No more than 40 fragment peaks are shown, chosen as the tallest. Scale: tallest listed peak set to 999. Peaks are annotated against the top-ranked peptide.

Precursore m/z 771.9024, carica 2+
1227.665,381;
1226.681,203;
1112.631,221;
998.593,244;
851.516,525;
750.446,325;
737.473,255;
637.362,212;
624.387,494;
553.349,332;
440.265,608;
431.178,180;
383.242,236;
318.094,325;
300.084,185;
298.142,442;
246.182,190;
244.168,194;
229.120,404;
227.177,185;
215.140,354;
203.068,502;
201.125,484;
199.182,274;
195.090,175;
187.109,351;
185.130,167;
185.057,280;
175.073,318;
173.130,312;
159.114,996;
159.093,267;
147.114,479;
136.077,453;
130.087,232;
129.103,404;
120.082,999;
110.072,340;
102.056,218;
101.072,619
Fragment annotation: 147.114 = y(1) | 246.182 = y(2) | 383.242 = y(3) | 440.265 = y(4) | 553.349 = y(5) | 624.387 = y(6) | 737.473 = y(7) | 851.516 = y(8) | 998.593 = y(9) | 1112.631 = y(10) | 1227.665 = y(11) | 203.068 = b(2) | 431.178 = b(4) | 129.103 = y(1)-H2O | 130.087 = y(1)-NH3 | 185.057 = b(2)-H2O | 298.142 = b(3)-H2O | 175.073 = a(2) | 173.130 = SL-CO internal | 185.130 = LA internal | 195.090 = GH internal | 201.125 = SL internal | 229.120 = LD internal | 110.072 = Imm-H | 120.082 = Imm-F
Peptide matches:
- DSLDNFNLALGHVK (99%)
Calculated mass: 1541.7838 Da
Matched intensity: 64%
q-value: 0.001
Organism: Candida albicans
Precursor neutral mass: 1541.790 Da
Termini: one end was not made by the enzyme
Order not shown by the fragments: D1-S2

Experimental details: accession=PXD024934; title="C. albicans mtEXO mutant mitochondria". Sample from Candida albicans. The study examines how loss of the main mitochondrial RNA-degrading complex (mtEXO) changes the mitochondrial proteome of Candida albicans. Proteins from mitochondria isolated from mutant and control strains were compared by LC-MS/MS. Sample conditions: material: isolated mitochondria; extract: FASP trypsin digest. The proteins underwent trypsin digestion. How were the spectra acquired? On LTQ Orbitrap Elite, using HCD.